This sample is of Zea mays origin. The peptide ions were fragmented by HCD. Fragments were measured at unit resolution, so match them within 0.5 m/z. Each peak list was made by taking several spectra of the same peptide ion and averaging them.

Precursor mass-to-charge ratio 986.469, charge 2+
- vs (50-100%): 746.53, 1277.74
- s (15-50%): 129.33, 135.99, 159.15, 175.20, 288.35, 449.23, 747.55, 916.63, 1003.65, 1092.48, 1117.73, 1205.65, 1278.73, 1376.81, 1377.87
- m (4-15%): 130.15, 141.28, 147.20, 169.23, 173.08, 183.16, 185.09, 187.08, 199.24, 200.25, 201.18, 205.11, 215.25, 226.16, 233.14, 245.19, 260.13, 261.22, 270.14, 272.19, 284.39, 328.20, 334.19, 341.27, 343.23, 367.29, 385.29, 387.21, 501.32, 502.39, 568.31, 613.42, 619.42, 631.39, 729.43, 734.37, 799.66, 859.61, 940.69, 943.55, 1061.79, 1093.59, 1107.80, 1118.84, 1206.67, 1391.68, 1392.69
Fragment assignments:
- 175.20: y1
- 187.08: b2-H2O
- 205.11: b2
- 288.35: y2
- 334.19: b3
- 449.23: b4
- 502.39: y4
- 568.31: a5
- 746.53: y6
- 747.55: y6 13C
- 859.61: y7
- 916.63: y8
- 1003.65: y9
- 1117.73: y10
- 1118.84: y10 13C
- 1277.74: y11
- 1278.73: y11 13C
- 1376.81: y12
- 1377.87: y12 13C
Peptide candidates:
* M(+15.99)GEDFVC(+57.02)NSGIPFTIIR, 99%
Formula: C86H134N22O27S2; Theoretical neutral mass: 1970.9230 Da; Intensity explained: 47%; Residues the ladder does not order: M1-G2, P12-F13, T14-I15